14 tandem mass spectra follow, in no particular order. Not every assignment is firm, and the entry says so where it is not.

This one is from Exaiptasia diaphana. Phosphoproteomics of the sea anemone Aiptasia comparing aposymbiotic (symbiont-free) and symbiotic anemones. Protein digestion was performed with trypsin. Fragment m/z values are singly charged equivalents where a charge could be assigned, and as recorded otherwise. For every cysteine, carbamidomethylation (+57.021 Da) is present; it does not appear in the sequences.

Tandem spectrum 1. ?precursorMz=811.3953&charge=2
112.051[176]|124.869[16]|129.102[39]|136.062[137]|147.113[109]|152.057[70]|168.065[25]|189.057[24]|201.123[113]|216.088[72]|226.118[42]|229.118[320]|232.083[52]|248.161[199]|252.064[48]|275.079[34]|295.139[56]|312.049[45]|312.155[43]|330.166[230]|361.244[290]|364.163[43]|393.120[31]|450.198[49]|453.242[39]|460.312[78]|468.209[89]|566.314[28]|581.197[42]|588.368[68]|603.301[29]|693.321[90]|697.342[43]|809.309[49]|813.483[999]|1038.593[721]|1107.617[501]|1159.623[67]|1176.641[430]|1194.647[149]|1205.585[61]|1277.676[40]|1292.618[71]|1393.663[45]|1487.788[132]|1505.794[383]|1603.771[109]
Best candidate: VETSS(+79.97)PQPQQVLTK
P(correct): 99%
Monoisotopic mass: 1620.7760 Da
Error: +0.0 ppm
Bonds covered: 10 of 13
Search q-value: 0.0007
Neutral mass: 1620.776 Da
Annotation:
| m/z | ion |
|---|---|
| 147.113 | y1 |
| 248.161 | y2 |
| 361.244 | y3 |
| 460.312 | y4 |
| 588.368 | y5 |
| 813.483 | y7 |
| 1038.593 | y9 |
| 1205.585 | y10 |
| 603.301 | y10++ |
| 1292.618 | y11 |
| 1393.663 | y12 |
| 697.342 | y12++ |
| 229.118 | b2 |
| 330.166 | b3 |
| 809.309 | b7 |
| 129.102 | y1-H2O |
| 1107.617 | y10-H3PO4 |
| 1194.647 | y11-H3PO4 |
| 312.155 | b3-H2O |
| 201.123 | a2 |
| 226.118 | PQ internal |
| 393.120 | S(+79.97)PQ internal |

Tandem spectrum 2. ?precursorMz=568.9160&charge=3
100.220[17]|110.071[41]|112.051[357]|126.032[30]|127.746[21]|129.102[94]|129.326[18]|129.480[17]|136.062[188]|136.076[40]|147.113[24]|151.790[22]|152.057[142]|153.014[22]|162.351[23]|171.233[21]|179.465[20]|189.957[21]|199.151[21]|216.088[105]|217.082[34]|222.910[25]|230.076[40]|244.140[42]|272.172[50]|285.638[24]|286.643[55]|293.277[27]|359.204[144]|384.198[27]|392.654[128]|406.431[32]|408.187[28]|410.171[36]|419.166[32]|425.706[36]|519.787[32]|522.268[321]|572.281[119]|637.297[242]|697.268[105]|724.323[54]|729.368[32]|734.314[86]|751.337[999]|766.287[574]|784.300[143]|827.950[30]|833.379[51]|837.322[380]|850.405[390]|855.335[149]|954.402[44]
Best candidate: RSS(+79.97)ATNSAVNDYSPR
P(correct): 75%
Competing matches: RSSAT(+79.97)NSAVNDYSPR (confidence 15%); RS(+79.97)SATNSAVNDYSPR (confidence 10%)
Same sequence; the site is what is uncertain.
Neutral mass: 1703.726 Da
Annotation, assuming the first:
| m/z | ion |
|---|---|
| 272.172 | y2 |
| 359.204 | y3 |
| 522.268 | y4 |
| 637.297 | y5 |
| 751.337 | y6 |
| 850.405 | y7 |
| 425.706 | y7++ |
| 244.140 | b2 |
| 697.268 | b6 |
| 784.300 | b7 |
| 392.654 | b7++ |
| 855.335 | b8 |
| 954.402 | b9 |
| 734.314 | y6-NH3 |
| 833.379 | y7-NH3 |
| 384.198 | b4-H3PO4 |
| 766.287 | b7-H2O |
| 837.322 | b8-H2O |
| 419.166 | b8-H2O++ |
| 230.076 | ND internal |
| 136.076 | imm(Y) |

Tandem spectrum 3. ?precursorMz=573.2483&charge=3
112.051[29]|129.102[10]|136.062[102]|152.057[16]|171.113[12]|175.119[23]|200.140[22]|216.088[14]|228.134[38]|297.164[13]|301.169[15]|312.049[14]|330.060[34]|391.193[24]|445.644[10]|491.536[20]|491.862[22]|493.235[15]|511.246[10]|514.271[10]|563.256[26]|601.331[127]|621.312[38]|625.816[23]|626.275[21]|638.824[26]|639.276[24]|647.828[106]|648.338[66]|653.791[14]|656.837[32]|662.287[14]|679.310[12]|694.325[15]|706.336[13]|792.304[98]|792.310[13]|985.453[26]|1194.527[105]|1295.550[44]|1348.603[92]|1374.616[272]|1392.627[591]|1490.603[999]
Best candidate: GGIPTS(+79.97)SRNS(+79.97)PISER
P(correct): 70%
Competing matches: GGIPTS(+79.97)S(+79.97)RNSPISER (confidence 15%); GGIPT(+79.97)SSRNS(+79.97)PISER (confidence 10%)
Same sequence; the site is what is uncertain.
Neutral mass: 1716.723 Da
Annotation, assuming the first:
| m/z | ion |
|---|---|
| 175.119 | y1 |
| 391.193 | y3 |
| 601.331 | y5 |
| 301.169 | y5++ |
| 563.256 | y9++ |
| 1490.603 | y12 |
| 228.134 | b3 |
| 514.271 | y9-H3PO4++ |
| 1194.527 | y10-H3PO4 |
| 1392.627 | y12-H3PO4 |
| 200.140 | a3 |
| 171.113 | GI internal |

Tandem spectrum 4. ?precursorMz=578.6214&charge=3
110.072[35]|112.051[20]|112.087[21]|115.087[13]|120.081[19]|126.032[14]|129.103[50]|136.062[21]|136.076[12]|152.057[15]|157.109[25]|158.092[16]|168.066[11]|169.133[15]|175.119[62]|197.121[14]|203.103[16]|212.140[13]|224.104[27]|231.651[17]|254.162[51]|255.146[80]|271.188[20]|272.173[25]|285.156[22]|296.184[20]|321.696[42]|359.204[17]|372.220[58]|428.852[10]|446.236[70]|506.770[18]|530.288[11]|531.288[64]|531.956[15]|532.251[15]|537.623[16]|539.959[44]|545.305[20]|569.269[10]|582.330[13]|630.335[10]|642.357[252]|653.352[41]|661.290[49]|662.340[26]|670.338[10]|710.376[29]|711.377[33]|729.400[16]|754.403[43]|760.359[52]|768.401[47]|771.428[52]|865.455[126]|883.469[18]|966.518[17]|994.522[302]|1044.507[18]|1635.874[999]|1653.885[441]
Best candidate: RRPPYTPGS(+79.97)PVSSPR
P(correct): 99%
Monoisotopic mass: 1732.8410 Da
Error: +0.8 ppm
Bonds covered: 9 of 14
Neutral mass: 1732.842 Da
Annotation:
| m/z | ion |
|---|---|
| 175.119 | y1 |
| 272.173 | y2 |
| 359.204 | y3 |
| 446.236 | y4 |
| 545.305 | y5 |
| 642.357 | y6 |
| 157.109 | b2++ |
| 254.162 | b4++ |
| 771.428 | b6 |
| 158.092 | y1-NH3 |
| 255.146 | y2-NH3 |
| 711.377 | y7-H3PO4 |
| 768.401 | y8-H3PO4 |
| 865.455 | y9-H3PO4 |
| 662.340 | y13-H3PO4++ |
| 296.184 | b2-NH3 |
| 197.121 | b3-NH3++ |
| 653.352 | b5-NH3 |
| 754.403 | b6-NH3 |
| 994.522 | b9-H3PO4 |
| 112.087 | imm(R-NH3) |
| 136.076 | imm(Y) |

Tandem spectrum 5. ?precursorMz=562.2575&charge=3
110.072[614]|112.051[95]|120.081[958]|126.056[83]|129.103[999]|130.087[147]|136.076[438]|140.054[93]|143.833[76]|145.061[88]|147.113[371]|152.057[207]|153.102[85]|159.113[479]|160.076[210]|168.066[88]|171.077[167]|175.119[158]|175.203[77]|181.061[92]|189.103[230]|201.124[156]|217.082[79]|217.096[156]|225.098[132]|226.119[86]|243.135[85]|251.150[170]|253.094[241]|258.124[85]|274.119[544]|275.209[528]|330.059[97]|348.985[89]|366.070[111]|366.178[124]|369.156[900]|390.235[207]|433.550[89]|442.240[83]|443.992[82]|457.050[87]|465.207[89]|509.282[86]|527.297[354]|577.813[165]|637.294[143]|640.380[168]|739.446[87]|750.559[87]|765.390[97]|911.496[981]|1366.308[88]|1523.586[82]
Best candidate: ESS(+79.97)FGSVGDVLHDKK
P(correct): 85%
Competing matches: ES(+79.97)SFGSVGDVLHDKK (confidence 10%)
Same sequence; the site is what is uncertain.
Monoisotopic mass: 1683.7505 Da
Error: +0.1 ppm
Bonds covered: 9 of 14
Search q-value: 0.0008
Neutral mass: 1683.751 Da
Annotation, assuming the first:
| m/z | ion |
|---|---|
| 147.113 | y1 |
| 275.209 | y2 |
| 390.235 | y3 |
| 527.297 | y4 |
| 640.380 | y5 |
| 739.446 | y6 |
| 911.496 | y8 |
| 577.813 | y11++ |
| 217.082 | b2 |
| 129.103 | y1-H2O |
| 130.087 | y1-NH3 |
| 509.282 | y4-H2O |
| 366.070 | b3-H2O |
| 366.178 | LHD internal |
| 110.072 | imm(H) |
| 120.081 | imm(F) |

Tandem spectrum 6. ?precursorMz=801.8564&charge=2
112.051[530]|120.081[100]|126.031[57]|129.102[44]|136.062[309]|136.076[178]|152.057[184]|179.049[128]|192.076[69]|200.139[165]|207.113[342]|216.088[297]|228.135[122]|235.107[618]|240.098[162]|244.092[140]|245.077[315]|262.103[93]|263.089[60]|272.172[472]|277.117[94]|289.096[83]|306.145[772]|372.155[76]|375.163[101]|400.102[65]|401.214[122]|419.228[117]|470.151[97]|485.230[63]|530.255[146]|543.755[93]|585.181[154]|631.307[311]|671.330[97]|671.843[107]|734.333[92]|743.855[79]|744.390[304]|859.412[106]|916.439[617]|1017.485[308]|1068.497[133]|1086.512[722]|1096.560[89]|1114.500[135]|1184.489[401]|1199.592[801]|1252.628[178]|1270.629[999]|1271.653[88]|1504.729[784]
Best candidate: YAALS(+79.97)TGDLTEEPR
P(correct): 98%
Monoisotopic mass: 1601.6974 Da
Error: +0.5 ppm
Bonds covered: 11 of 13
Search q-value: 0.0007
Neutral mass: 1601.698 Da
Annotation:
| m/z | ion |
|---|---|
| 272.172 | y2 |
| 401.214 | y3 |
| 530.255 | y4 |
| 631.307 | y5 |
| 744.390 | y6 |
| 859.412 | y7 |
| 916.439 | y8 |
| 1017.485 | y9 |
| 1184.489 | y10 |
| 235.107 | b2 |
| 306.145 | b3 |
| 419.228 | b4 |
| 1086.512 | y10-H3PO4 |
| 543.755 | y10-H3PO4++ |
| 1199.592 | y11-H3PO4 |
| 1270.629 | y12-H3PO4 |
| 671.330 | y13-H3PO4++ |
| 207.113 | a2 |
| 136.076 | imm(Y) |

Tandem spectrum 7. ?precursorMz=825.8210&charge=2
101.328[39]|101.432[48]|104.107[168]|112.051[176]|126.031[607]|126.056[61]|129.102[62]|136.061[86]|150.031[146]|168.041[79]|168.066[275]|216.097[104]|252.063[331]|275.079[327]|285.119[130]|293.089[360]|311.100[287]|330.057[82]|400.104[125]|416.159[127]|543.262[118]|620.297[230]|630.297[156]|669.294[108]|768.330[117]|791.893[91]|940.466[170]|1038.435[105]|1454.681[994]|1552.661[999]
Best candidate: SQS(+79.97)MVS(+79.97)LQSSGSHR
P(correct): 85%
Monoisotopic mass: 1649.6270 Da
Error: +0.3 ppm
Bonds covered: 4 of 13
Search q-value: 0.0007
Neutral mass: 1649.627 Da
Annotation:
| m/z | ion |
|---|---|
| 543.262 | y5 |
| 630.297 | y6 |
| 1038.435 | y9 |
| 216.097 | b2 |
| 940.466 | y9-H3PO4 |
| 669.294 | y12-H3PO4++ |
| 285.119 | b3-H3PO4 |
| 416.159 | b4-H3PO4 |

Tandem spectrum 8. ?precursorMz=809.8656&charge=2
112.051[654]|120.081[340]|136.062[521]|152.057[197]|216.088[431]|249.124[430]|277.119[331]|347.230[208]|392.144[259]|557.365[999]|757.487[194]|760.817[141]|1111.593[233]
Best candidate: FEDSS(+79.97)SESLPISLK
P(correct): 35%
Competing matches: FEDSSS(+79.97)ESLPISLK (confidence 25%); FEDS(+79.97)SSESLPISLK (confidence 25%)
Same sequence; the site is what is uncertain.
Neutral mass: 1617.717 Da
Annotation, assuming the first:
| m/z | ion |
|---|---|
| 347.230 | y3 |
| 557.365 | y5 |
| 757.487 | y7 |
| 277.119 | b2 |
| 392.144 | b3 |
| 249.124 | a2 |
| 120.081 | imm(F) |

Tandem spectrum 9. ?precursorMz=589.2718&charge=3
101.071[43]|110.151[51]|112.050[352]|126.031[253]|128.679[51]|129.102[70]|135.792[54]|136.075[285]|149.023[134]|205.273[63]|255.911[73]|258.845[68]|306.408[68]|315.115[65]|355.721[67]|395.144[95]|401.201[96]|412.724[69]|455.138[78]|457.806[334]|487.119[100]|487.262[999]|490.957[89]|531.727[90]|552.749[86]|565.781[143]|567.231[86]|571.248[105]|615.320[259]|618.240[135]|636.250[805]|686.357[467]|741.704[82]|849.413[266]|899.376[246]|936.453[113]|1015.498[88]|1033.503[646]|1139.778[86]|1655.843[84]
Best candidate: RS(+79.97)APSGPPSYAQPSQR
P(correct): 95%
Monoisotopic mass: 1764.7945 Da
Error: -0.5 ppm
Bonds covered: 8 of 15
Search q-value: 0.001
Neutral mass: 1764.794 Da
Annotation:
| m/z | ion |
|---|---|
| 487.262 | y4 |
| 615.320 | y5 |
| 686.357 | y6 |
| 849.413 | y7 |
| 936.453 | y8 |
| 1033.503 | y9 |
| 565.781 | y10++ |
| 395.144 | b3 |
| 636.250 | b6 |
| 1015.498 | y9-H2O |
| 618.240 | b6-H2O |
| 899.376 | b9-H2O |
| 531.727 | b10-H2O++ |
| 101.071 | imm(Q) |
| 136.075 | imm(Y) |

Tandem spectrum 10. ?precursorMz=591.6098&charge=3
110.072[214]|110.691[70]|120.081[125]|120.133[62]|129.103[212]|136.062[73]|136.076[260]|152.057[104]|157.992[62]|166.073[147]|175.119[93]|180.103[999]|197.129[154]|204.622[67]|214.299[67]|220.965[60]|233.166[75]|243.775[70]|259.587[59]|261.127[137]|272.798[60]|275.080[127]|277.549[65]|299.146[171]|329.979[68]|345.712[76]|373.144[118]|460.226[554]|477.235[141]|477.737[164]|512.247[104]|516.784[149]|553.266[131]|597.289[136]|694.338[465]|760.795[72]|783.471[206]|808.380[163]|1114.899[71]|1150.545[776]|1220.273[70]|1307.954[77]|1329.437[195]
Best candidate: IM(+15.99)LFTNNDNPHGNNR
P(correct): 90%
Monoisotopic mass: 1771.8060 Da
Error: +0.9 ppm
Bonds covered: 6 of 14
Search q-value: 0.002
Neutral mass: 1771.808 Da
Annotation:
| m/z | ion |
|---|---|
| 175.119 | y1 |
| 460.226 | y4 |
| 597.289 | y5 |
| 299.146 | y5++ |
| 694.338 | y6 |
| 808.380 | y7 |
| 261.127 | b2 |
| 197.129 | b2-CH4SO |
| 110.072 | imm(H) |
| 120.081 | imm(F) |

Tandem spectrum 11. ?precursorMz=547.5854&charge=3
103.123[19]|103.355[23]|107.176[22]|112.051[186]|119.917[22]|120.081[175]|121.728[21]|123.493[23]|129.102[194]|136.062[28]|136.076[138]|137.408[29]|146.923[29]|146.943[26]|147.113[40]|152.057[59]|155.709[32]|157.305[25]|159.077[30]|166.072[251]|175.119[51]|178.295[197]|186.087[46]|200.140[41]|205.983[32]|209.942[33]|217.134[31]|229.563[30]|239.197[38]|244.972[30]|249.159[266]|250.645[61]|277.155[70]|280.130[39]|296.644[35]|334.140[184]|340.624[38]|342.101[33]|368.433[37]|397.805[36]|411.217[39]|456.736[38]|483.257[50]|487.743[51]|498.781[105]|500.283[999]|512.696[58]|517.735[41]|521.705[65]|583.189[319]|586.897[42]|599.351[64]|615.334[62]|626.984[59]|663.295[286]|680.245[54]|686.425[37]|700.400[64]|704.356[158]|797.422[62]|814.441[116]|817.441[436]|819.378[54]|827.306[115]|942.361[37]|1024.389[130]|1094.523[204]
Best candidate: RSS(+79.97)GDPFNTVPVER
P(correct): 50%
Competing matches: RS(+79.97)SGDPFNTVPVER (confidence 50%)
Same sequence; the site is what is uncertain.
Neutral mass: 1639.734 Da
Annotation, assuming the first:
| m/z | ion |
|---|---|
| 175.119 | y1 |
| 500.283 | y4 |
| 250.645 | y4++ |
| 599.351 | y5 |
| 700.400 | y6 |
| 814.441 | y7 |
| 583.189 | b5 |
| 680.245 | b6 |
| 340.624 | b6++ |
| 827.306 | b7 |
| 521.705 | b9++ |
| 483.257 | y4-NH3 |
| 797.422 | y7-NH3 |
| 1024.389 | b9-H2O |
| 512.696 | b9-H2O++ |
| 120.081 | imm(F) |

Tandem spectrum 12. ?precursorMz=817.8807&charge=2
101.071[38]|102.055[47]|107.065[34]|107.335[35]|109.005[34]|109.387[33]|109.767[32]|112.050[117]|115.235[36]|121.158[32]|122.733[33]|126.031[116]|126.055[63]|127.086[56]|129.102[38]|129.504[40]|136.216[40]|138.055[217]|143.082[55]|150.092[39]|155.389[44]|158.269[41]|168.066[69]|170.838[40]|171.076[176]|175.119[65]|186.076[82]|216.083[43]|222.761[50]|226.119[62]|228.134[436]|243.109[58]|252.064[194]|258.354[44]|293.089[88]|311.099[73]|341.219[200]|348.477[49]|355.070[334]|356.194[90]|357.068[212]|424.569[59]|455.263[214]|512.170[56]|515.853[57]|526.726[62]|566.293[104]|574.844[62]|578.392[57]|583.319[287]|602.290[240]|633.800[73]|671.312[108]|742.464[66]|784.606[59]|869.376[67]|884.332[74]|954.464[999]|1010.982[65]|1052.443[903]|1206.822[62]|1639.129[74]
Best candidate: LNLNQPSVS(+79.97)PDQSR
P(correct): 95%
Monoisotopic mass: 1633.7461 Da
Error: +0.4 ppm
Bonds covered: 6 of 13
Neutral mass: 1633.747 Da
Annotation:
| m/z | ion |
|---|---|
| 175.119 | y1 |
| 602.290 | y5 |
| 1052.443 | y9 |
| 526.726 | y9++ |
| 228.134 | b2 |
| 341.219 | b3 |
| 455.263 | b4 |
| 583.319 | b5 |
| 671.312 | y6-H3PO4 |
| 954.464 | y9-H3PO4 |
| 566.293 | b5-NH3 |
| 226.119 | QP internal |
| 243.109 | NQ internal |
| 356.194 | LNQ internal |
| 101.071 | imm(Q) |

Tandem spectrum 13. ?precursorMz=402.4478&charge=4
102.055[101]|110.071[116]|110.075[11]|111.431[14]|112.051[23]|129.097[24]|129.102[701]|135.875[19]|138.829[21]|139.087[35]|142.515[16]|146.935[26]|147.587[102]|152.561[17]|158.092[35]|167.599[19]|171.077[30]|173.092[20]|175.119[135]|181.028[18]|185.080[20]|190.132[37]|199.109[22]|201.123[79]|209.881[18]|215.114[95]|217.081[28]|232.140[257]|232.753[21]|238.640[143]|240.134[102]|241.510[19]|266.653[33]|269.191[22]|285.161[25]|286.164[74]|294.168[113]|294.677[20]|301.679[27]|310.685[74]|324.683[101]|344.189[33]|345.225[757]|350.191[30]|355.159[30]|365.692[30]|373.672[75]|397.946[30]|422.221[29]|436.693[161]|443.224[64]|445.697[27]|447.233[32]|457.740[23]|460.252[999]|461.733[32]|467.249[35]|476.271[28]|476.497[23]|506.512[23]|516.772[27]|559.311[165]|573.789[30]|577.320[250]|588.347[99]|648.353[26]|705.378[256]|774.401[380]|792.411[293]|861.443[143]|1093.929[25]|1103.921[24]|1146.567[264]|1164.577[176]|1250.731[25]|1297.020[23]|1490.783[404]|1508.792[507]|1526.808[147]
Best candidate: HRLS(+79.97)TAGSEKDLGR
P(correct): 95%
Monoisotopic mass: 1605.7624 Da
Error: -0.2 ppm
Bonds covered: 8 of 13
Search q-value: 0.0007
Neutral mass: 1605.762 Da
Annotation:
| m/z | ion |
|---|---|
| 175.119 | y1 |
| 232.140 | y2 |
| 345.225 | y3 |
| 460.252 | y4 |
| 588.347 | y5 |
| 294.677 | y5++ |
| 861.443 | y8 |
| 294.168 | b2 |
| 147.587 | b2++ |
| 373.672 | b6++ |
| 445.697 | b8++ |
| 158.092 | y1-NH3 |
| 215.114 | y2-NH3 |
| 443.224 | y4-NH3 |
| 286.164 | y5-NH3++ |
| 350.191 | y6-H2O++ |
| 422.221 | y8-H2O++ |
| 457.740 | y9-H2O++ |
| 476.271 | b4-H3PO4 |
| 238.640 | b4-H3PO4++ |
| 577.320 | b5-H3PO4 |
| 648.353 | b6-H3PO4 |
| 324.683 | b6-H3PO4++ |
| 705.378 | b7-H3PO4 |
| 792.411 | b8-H3PO4 |
| 436.693 | b8-H2O++ |
| 1164.577 | b11-H3PO4 |
| 397.946 | precursor-H2O++++ |
| 173.092 | TA internal |
| 217.081 | SE internal |
| 102.055 | imm(E) |
| 110.071 | imm(H) |

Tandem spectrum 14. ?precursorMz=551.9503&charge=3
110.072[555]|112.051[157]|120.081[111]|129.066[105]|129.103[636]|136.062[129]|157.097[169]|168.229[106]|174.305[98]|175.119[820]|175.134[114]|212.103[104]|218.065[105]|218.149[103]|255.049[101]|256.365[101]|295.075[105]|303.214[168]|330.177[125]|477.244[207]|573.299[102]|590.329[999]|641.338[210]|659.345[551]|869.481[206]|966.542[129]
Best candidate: KYNALPPISS(+79.97)AEKR
P(correct): 85%
Competing matches: KYNALPPIS(+79.97)SAEKR (confidence 5%)
Same sequence; the site is what is uncertain.
Monoisotopic mass: 1652.8287 Da
Error: +0.2 ppm
Bonds covered: 4 of 13
Neutral mass: 1652.829 Da
Annotation, assuming the first:
| m/z | ion |
|---|---|
| 175.119 | y1 |
| 303.214 | y2 |
| 477.244 | b4 |
| 590.329 | b5 |
| 659.345 | y6-H3PO4 |
| 330.177 | y6-H3PO4++ |
| 869.481 | y8-H3PO4 |
| 573.299 | b5-NH3 |
| 966.542 | b9-H2O |